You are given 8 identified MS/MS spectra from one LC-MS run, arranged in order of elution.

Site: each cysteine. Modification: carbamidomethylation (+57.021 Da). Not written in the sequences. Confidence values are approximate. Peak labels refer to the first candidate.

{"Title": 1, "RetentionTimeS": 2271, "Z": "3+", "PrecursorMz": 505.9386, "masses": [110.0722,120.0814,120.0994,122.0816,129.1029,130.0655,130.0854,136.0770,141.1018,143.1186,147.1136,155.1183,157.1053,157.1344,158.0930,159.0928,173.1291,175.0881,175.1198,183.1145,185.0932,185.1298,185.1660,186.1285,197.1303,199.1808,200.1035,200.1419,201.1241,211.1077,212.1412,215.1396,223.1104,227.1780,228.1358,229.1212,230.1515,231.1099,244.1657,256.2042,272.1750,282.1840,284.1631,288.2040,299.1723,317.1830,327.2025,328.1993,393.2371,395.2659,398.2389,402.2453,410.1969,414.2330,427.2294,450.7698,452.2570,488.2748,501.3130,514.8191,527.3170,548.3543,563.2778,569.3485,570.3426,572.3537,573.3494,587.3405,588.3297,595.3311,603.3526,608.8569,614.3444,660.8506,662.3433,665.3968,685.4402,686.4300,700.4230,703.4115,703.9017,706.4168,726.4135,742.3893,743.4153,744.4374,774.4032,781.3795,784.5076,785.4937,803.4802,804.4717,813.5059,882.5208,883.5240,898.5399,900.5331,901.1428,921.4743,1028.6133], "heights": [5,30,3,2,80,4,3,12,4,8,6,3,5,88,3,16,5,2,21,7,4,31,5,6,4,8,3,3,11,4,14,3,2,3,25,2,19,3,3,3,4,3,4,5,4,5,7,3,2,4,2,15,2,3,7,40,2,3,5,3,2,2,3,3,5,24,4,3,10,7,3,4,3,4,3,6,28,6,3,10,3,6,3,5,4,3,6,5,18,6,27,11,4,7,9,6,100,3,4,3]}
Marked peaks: 175.1198: y1; 402.2453: y3; 588.3297: y4; 774.4032: y5; 921.4743: y6; 427.2294: b4; 595.3311: b6; 742.3893: b7; 158.0930: y1-NH3; 410.1969: b4-NH3; 662.3433: b11-H2O++; 120.0814: immonium F; 159.0928: immonium W
Match: KPSNPAFWWINR [probable]
Mods: none
Monoisotopic mass: 1514.7783 Da
Explained intensity: 14%
Likely interfering peptide: LNVLANVIR, charge 2, m/z 506.32; its peaks: 228.1358: b2; 288.2040: y2; 327.2025: b3; 501.3130: y4; 572.3537: y5; 685.4402: y6; 784.5076: y7

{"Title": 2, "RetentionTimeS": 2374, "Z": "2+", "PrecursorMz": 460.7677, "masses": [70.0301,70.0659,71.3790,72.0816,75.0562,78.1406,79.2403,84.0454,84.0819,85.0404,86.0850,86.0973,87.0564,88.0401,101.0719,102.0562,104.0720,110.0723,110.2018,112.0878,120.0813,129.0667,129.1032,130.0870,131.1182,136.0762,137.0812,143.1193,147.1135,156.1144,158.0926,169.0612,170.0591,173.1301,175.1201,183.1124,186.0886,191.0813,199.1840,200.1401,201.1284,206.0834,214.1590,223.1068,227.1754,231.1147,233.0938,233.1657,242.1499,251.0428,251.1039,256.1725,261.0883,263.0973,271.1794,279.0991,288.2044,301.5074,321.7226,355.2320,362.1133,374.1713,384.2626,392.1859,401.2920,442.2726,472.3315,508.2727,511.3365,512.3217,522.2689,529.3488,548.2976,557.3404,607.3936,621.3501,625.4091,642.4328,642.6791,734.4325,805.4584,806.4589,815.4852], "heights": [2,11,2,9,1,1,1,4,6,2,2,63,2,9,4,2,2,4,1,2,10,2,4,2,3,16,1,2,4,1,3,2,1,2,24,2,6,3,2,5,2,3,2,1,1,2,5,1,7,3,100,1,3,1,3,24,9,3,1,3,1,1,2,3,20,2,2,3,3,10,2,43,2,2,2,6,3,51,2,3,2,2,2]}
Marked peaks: 175.1201: y1; 288.2044: y2; 401.2920: y3; 529.3488: y4; 642.4328: y5; 321.7226: y5++; 279.0991: b2; 392.1859: b3; 158.0926: y1-NH3; 271.1794: y2-NH3; 384.2626: y3-NH3; 511.3365: y4-H2O; 512.3217: y4-NH3; 625.4091: y5-NH3; 261.0883: b2-H2O; 374.1713: b3-H2O; 88.0401: a1; 251.1039: a2; 227.1754: int(LL); 242.1499: int(LQ); 84.0454: immonium Q-NH3; 86.0973: immonium L/I; 101.0719: immonium Q; 112.0878: immonium R-NH3; 136.0762: immonium Y; 137.0812: immonium Y M+1
Match: DYLQLLR [secure]
Mods: none
Monoisotopic mass: 919.5127 Da
Explained intensity: 72%

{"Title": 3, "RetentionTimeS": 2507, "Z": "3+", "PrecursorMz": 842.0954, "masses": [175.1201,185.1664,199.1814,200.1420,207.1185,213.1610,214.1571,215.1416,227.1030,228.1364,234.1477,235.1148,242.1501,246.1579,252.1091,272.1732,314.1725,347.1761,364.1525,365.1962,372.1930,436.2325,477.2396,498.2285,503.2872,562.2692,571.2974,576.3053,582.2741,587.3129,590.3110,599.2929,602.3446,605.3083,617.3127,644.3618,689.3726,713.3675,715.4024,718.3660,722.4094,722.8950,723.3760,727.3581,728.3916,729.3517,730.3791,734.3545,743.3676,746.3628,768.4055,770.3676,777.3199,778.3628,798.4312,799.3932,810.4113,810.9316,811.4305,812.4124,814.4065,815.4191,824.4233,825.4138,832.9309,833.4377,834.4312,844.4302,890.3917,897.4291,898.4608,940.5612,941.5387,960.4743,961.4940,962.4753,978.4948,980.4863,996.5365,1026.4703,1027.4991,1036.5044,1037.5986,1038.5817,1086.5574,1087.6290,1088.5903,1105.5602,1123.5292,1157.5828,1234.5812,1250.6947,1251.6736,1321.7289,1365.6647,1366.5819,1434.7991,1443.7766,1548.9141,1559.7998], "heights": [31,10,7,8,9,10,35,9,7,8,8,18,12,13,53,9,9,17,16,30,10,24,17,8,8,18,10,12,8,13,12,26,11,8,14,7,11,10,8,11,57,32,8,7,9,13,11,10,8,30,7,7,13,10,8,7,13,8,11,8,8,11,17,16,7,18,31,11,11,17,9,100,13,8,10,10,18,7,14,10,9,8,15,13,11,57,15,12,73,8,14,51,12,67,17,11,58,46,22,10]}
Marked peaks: 234.1477: y2; 605.3083: y5; 734.3545: y6; 897.4291: y7; 1026.4703: y8; 1123.5292: y9; 562.2692: y9++; 364.1525: b3; 477.2396: b4; 590.3110: b5; 961.4940: b9; 587.3129: y5-H2O; 1234.5812: y10-NH3; 207.1185: a2
Match: YAELLVSQGVVNQPEYEEEISK [probable]
Mods: none
Monoisotopic mass: 2523.2381 Da
Explained intensity: 14%

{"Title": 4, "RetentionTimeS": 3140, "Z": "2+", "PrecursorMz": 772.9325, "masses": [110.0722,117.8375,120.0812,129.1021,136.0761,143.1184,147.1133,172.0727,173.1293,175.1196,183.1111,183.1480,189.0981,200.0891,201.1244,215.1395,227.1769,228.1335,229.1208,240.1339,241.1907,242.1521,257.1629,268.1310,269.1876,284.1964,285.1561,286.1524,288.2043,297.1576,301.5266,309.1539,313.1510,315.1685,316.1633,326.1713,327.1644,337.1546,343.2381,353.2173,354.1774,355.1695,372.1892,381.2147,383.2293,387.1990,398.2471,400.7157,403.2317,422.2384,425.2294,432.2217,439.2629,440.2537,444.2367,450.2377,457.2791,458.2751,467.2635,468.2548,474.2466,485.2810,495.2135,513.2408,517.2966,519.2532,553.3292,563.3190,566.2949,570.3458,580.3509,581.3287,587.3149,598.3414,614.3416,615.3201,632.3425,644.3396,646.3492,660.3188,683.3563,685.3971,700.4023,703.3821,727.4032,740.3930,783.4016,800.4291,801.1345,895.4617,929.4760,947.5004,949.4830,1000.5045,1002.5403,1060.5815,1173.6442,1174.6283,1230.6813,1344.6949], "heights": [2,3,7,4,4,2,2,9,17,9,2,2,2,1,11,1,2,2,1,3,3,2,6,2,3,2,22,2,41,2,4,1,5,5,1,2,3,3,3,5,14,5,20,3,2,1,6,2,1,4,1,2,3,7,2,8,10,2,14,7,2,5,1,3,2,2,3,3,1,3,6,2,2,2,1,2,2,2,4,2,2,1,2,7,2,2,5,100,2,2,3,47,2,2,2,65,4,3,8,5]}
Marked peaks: 175.1196: y1; 288.2043: y2; 403.2317: y3; 646.3492: y6; 703.3821: y7; 800.4291: y8; 400.7157: y8++; 947.5004: y9; 474.2466: y9++; 1060.5815: y10; 1230.6813: y12; 201.1244: b2; 315.1685: b3; 372.1892: b4; 485.2810: b5; 783.4016: y8-NH3; 929.4760: y9-H2O; 183.1111: b2-H2O; 297.1576: b3-H2O; 354.1774: b4-H2O; 467.2635: b5-H2O; 580.3509: b6-H2O; 581.3287: b6-NH3; 727.4032: b7-H2O; 173.1293: a2; 457.2791: a5; 172.0727: int(NG); 227.1769: int(IL); 228.1335: int(IN); 229.1208: int(DL); 284.1964: int(GIL); 285.1561: int(ING); 120.0812: immonium F
Match: SINGILFPGGSVDLR [secure]
Mods: none
Monoisotopic mass: 1543.8358 Da
Explained intensity: 71%

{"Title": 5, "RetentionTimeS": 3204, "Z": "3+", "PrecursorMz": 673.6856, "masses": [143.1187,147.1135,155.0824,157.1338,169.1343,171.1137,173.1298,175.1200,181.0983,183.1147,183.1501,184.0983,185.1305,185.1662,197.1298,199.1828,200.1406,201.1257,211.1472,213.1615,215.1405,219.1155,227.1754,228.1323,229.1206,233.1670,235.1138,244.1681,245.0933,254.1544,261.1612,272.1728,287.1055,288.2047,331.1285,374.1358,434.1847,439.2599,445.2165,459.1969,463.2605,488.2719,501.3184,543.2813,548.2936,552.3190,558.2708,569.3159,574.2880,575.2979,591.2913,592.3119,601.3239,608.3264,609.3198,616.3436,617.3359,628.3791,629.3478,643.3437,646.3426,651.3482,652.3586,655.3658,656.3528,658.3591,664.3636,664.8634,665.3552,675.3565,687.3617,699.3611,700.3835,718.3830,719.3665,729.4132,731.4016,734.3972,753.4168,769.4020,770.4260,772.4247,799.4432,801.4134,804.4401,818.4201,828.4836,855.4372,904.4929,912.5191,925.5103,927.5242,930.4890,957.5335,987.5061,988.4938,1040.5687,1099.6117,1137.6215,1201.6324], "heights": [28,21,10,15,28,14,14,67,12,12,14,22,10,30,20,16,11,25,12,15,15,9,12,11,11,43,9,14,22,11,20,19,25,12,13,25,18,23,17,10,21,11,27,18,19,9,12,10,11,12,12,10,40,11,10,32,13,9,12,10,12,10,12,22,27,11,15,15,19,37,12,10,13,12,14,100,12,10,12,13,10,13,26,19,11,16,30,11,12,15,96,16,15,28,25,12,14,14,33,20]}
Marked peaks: 175.1200: y1; 288.2047: y2; 501.3184: y4; 616.3436: y5; 957.5335: y8; 1201.6324: y10; 601.3239: y10++; 261.1612: b2; 818.4201: b7; 569.3159: y10-CH4SO++; 592.3119: y10-H2O++; 445.2165: b4-NH3; 233.1670: a2; 331.1285: int(SNE)
Match: FISNEQVPM[+15.9949]EVIDNVIR [secure]
Mods: oxidation on M9
Monoisotopic mass: 2018.0143 Da
Explained intensity: 19%

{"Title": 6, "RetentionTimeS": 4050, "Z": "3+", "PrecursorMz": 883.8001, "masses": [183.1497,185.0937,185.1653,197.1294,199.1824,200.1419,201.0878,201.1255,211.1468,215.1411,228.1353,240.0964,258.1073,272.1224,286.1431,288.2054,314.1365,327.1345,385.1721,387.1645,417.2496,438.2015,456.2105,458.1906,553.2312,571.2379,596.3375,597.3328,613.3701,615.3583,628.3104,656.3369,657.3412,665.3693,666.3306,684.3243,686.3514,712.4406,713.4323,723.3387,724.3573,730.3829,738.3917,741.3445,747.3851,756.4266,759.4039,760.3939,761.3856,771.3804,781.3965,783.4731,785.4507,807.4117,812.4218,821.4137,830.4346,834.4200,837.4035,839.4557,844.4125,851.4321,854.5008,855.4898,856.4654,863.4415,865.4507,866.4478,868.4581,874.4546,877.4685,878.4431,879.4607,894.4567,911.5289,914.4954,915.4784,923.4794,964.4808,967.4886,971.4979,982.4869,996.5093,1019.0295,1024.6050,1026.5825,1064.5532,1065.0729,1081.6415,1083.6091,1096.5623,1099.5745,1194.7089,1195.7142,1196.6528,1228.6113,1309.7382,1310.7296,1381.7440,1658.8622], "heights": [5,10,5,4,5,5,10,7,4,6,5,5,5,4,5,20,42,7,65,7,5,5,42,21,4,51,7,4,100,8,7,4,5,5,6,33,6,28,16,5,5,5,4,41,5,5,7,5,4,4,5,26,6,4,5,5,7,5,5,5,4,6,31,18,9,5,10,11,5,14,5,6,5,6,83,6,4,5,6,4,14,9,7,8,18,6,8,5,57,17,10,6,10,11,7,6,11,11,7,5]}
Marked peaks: 759.4039: y6; 874.4546: y7; 971.4979: y8; 1099.5745: y9; 1228.6113: y10; 1658.8622: y14; 996.5093: y17++; 1096.5623: y19++; 1196.6528: y21++; 258.1073: b2; 821.4137: y14-NH3++; 914.4954: y16-NH3++; 240.0964: b2-H2O; 327.1345: b3-H2O; 879.4607: b16-H2O++
Match: EQSISLM[+15.9949]SVGFLLEKPDEAVVWR [probable]
Mods: oxidation on M7
Monoisotopic mass: 2648.3520 Da
Explained intensity: 9%

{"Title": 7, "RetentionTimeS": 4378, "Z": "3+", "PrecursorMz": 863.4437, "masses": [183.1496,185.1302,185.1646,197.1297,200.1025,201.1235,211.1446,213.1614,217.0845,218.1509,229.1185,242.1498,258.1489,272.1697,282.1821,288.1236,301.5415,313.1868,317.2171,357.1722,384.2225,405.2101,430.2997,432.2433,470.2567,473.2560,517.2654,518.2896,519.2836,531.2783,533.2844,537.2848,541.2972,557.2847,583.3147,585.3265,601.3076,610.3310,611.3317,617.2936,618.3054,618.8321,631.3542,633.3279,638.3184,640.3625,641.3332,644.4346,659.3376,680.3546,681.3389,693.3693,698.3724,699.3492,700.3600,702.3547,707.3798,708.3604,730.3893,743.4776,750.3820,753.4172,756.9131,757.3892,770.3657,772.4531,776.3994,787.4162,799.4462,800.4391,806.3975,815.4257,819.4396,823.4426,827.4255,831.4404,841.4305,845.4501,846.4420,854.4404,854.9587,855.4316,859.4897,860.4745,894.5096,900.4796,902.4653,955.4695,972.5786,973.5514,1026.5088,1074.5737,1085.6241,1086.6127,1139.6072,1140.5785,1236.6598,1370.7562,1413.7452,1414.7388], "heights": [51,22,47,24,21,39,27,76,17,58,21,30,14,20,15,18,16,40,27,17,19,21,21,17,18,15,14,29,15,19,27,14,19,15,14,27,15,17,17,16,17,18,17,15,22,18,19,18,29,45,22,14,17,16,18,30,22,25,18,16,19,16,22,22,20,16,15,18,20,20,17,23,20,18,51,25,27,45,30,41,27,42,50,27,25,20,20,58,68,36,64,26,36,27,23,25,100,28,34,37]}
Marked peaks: 432.2433: y3; 533.2844: y4; 680.3546: y5; 827.4255: y6; 955.4695: y7; 1026.5088: y8; 1139.6072: y9; 1236.6598: y10; 618.8321: y10++; 700.3600: y11++; 185.1302: b2; 313.1868: b3; 384.2225: b4; 730.3893: b8; 787.4162: b9; 900.4796: b10; 1074.5737: b12; 405.2101: y6-H2O++; 641.3332: b7-H2O; 200.1025: int(GAA); 242.1498: int(AGL); 282.1821: int(PLA)
Match: AIQAFGAAGLSSDYPLAQFFTWAR [secure]
Mods: none
Monoisotopic mass: 2587.2860 Da
Explained intensity: 26%

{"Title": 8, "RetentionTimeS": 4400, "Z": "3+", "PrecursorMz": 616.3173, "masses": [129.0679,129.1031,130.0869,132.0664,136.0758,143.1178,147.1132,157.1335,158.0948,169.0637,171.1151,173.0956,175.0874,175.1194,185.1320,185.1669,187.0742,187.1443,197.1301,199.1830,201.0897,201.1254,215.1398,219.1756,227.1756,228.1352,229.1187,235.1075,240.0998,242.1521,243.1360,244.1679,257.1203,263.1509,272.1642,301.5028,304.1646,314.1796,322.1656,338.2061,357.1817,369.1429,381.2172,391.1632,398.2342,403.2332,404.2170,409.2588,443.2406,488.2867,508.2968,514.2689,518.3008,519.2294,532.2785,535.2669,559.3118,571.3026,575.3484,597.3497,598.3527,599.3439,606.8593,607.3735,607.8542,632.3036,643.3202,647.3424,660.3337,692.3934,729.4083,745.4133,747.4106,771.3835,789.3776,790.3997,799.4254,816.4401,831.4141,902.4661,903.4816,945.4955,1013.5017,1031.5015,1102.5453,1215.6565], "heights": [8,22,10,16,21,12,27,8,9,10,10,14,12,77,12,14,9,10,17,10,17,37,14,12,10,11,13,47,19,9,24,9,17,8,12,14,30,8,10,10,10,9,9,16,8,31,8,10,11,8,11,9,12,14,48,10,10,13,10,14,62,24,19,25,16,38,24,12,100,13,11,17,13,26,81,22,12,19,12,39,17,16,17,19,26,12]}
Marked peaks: 175.1194: y1; 304.1646: y2; 403.2332: y3; 532.2785: y4; 660.3337: y5; 789.3776: y6; 902.4661: y7; 1031.5015: y8; 1102.5453: y9; 391.1632: b3; 519.2294: b4; 632.3036: b5; 816.4401: b7; 158.0948: y1-NH3; 514.2689: y4-H2O; 643.3202: y5-NH3; 771.3835: y6-H2O; 1013.5017: y8-H2O; 235.1075: a2; 357.1817: int(QEV)
Match: DFQQLLAELEQEVER [secure]
Mods: none
Monoisotopic mass: 1845.9109 Da
Explained intensity: 42%

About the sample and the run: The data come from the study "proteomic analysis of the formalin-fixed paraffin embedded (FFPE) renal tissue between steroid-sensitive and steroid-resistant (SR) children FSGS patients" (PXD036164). Sample source (organism): Homo sapiens. Sample details: material: kidney biopsy, formalin-fixed paraffin-embedded; clinical group: focal segmental glomerulosclerosis (children). Digestion of the proteins employed trypsin. MS2 spectra: HCD, acquired on Q Exactive HF.